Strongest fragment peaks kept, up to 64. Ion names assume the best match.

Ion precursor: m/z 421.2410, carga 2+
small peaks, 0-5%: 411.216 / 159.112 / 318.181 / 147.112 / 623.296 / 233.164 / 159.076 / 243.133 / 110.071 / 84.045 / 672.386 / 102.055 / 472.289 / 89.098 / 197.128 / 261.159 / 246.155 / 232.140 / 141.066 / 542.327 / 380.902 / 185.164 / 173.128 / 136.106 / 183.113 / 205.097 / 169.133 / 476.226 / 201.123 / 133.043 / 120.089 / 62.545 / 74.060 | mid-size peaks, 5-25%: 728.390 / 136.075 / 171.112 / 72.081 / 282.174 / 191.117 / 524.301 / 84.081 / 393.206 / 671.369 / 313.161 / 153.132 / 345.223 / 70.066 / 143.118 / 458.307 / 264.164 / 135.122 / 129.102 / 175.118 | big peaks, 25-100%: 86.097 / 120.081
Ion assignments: y1 +K[+6.0201] 153.132 | y2 +E 282.174 | y3 +E 411.216 | y4 +L 524.301 | y5 +F 671.369 | y6 +G 728.390 | b2 +LG 171.112 | b3 +F 318.181 | y1-H2O 135.122 | y1-NH3 136.106 | y2-H2O 264.164 | y3-H2O 393.206 | a2 143.118 | GF internal 205.097 | FL-CO internal 233.164 | LE internal 243.133 | FL internal 261.159 | Imm-E-H2O 84.045 | Imm-L/I 86.097 | Imm-E 102.055 | Imm-F 120.081
Peptide: LGFLEEK[+6.0201] (99%)
Molecular formula: C33[13C]6H62N8O12 | Calculated mass: 840.4688 Da | Explained intensity: 67% | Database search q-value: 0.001 | Source protein: A-type potassium channel modulatory protein DPP6 (Dpp6, Q9Z218) | Position in protein: 619-625 | Taxon: Mus musculus | Precursor neutral mass: 840.467 Da

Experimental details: The sample was obtained from Mus musculus. The digestion used trypsin. Spectra were acquired by HCD fragmentation; the instrument was Q Exactive.